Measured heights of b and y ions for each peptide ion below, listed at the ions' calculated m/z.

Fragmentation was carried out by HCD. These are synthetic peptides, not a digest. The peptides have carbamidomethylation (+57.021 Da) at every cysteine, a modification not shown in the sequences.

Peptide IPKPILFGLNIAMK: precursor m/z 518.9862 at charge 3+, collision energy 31
147.113:0.15 y1
211.144:0.16 b2
278.153:0.12 y2
331.734:0.02 b6++
339.239:0.09 b3
349.190:0.25 y3
436.292:0.05 b4
447.249:0.12 y8++
462.274:0.11 y4
549.376:0.36 b5
560.333:0.09 y10++
576.317:0.40 y5
608.860:0.29 y11++
662.460:0.45 b6
672.907:0.15 y12++
689.401:0.21 y6
721.434:0.24 y13++
746.423:1.00 y7
809.528:0.06 b7
866.550:0.13 b8
893.491:0.56 y8
1006.575:0.15 y9
1093.677:0.02 b10
1119.659:0.03 y10
1216.712:0.44 y11

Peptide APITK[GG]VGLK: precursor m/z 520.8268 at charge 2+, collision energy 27
147.113:0.06 y1
169.097:0.19 b2
260.197:0.02 y2
282.181:0.07 b3
317.218:0.08 y3
383.229:0.03 b4
416.287:0.09 y4
436.782:0.08 y7++
485.308:1.00 y8++
625.367:0.03 b5
658.425:0.10 y5
724.435:0.04 b6
759.472:0.45 y6
781.457:0.02 b7
872.556:0.31 y7
894.541:0.05 b8
969.609:0.04 y8

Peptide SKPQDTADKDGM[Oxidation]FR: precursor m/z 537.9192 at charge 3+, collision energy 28
216.134:0.17 b2
385.187:0.02 y6++
526.244:0.03 y4
528.743:0.04 y9++
556.273:0.01 b5
586.256:0.02 y10++
641.271:0.04 y5
650.285:0.03 y11++
698.812:1.00 y12++
769.366:0.01 y6
843.384:0.01 b8
1171.505:0.01 y10

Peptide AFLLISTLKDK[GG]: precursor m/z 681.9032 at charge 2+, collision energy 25
219.113:0.22 b2
261.156:0.07 y1
332.197:0.61 b3
376.183:0.10 y2
445.281:0.55 b4
459.766:0.02 y7++
504.278:0.18 y3
516.308:0.04 y8++
558.365:0.23 b5
572.850:0.12 y9++
617.362:0.16 y4
645.397:0.04 b6
646.385:0.03 y10++
718.409:0.23 y5
746.445:0.02 b7
805.441:1.00 y6
859.529:0.02 b8
918.525:0.63 y7
1031.609:0.26 y8
1102.651:0.05 b10
1144.694:0.06 y9

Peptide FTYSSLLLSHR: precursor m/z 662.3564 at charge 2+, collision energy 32
175.119:0.21 y1
249.123:0.39 b2
312.178:0.11 y2
313.193:0.02 y5++
399.210:0.45 y3
412.187:0.02 b3
413.251:0.05 y7++
456.767:0.08 y8++
499.219:0.05 b4
512.294:0.55 y4
538.298:0.20 y9++
588.822:0.12 y10++
625.378:0.66 y5
699.335:0.02 b6
738.462:0.36 y6
812.419:0.02 b7
825.494:0.64 y7
912.526:1.00 y8
1075.589:0.86 y9
1176.637:0.12 y10

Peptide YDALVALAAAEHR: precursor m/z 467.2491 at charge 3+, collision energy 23
156.593:0.02 y2++
175.119:0.05 y1
256.632:0.05 y4++
279.098:0.79 b2
292.151:0.12 y5++
312.178:0.10 y2
327.670:0.18 y6++
350.135:0.29 b3
384.212:0.15 y7++
419.730:0.36 y8++
441.220:0.11 y3
463.219:0.06 b4
469.264:0.68 y9++
512.258:0.19 y4
525.806:0.31 y10++
561.325:1.00 y11++
583.295:0.25 y5
618.838:0.53 y12++
633.324:0.07 b6
654.332:0.24 y6
746.408:0.03 b7
767.416:0.08 y7
817.445:0.01 b8
838.453:0.11 y8
937.521:0.03 y9

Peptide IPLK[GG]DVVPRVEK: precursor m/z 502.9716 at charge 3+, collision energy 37
147.113:0.15 y1
211.144:0.12 b2
276.155:0.06 y2
314.692:0.08 y5++
364.227:0.01 y6++
375.224:0.02 y3
413.761:0.02 y7++
531.325:0.03 y4
592.343:0.16 y9++
628.378:1.00 y5
648.885:0.07 y10++
681.393:0.04 b5
697.412:0.15 y11++
727.446:0.20 y6
780.461:0.05 b6
826.515:0.16 y7
941.541:0.31 y8
1183.679:0.10 y9
1296.763:0.02 y10

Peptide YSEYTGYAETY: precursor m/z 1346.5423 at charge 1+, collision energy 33
182.081:0.33 y1
251.103:0.26 b2
283.129:0.35 y2
380.145:1.00 b3
412.171:0.08 y3
483.209:0.08 y4
543.209:0.30 b4
644.256:0.17 b5
646.272:0.08 y5
701.278:0.58 b6
703.293:0.08 y6
864.341:0.24 b7
935.378:0.22 b8
1064.421:0.06 b9

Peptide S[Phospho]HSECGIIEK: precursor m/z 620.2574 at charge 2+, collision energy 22
147.113:0.37 y1
276.155:0.52 y2
305.065:0.74 b2
389.239:0.49 y3
392.097:0.15 b3
482.683:0.04 b8++
521.139:0.18 b4
536.758:0.15 y9++
559.345:0.16 y5
681.170:0.08 b5
719.376:0.34 y6
738.191:0.05 b6
848.418:0.33 y7
851.275:0.35 b7
935.450:1.00 y8
964.359:0.27 b8
1093.402:0.25 b9

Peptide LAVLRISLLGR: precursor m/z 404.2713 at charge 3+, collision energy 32
175.119:0.12 y1
185.128:0.10 b2
232.140:0.03 y2
345.224:0.03 y3
407.767:0.04 y7++
458.309:0.02 y4
464.309:0.21 y8++
513.843:0.81 y9++
545.341:0.08 y5
549.361:1.00 y10++
658.425:0.11 y6
753.498:0.04 b7
866.582:0.02 b8

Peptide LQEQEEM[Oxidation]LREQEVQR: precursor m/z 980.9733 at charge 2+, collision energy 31
175.119:1.00 y1
242.150:0.56 b2
303.178:0.20 y2
371.193:0.21 b3
402.246:0.60 y3
499.251:0.09 b4
529.291:0.17 y8++
531.289:0.15 y4
602.809:0.12 y9++
628.294:0.14 b5
659.347:0.43 y5
667.330:0.18 y10++
757.336:0.04 b6
780.354:0.05 b12++
788.390:0.34 y6
795.881:0.17 y12++
1057.575:0.04 y8
1302.599:0.04 b10
1559.701:0.10 b12

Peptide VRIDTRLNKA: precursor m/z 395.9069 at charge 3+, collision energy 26
218.150:0.02 y2
256.177:0.02 b2
351.716:0.94 y6++
371.222:0.07 b6++
427.764:0.03 b7++
445.277:0.01 y4
465.772:0.01 y8++
484.288:1.00 b4
484.785:0.23 b8++
548.833:0.18 b9++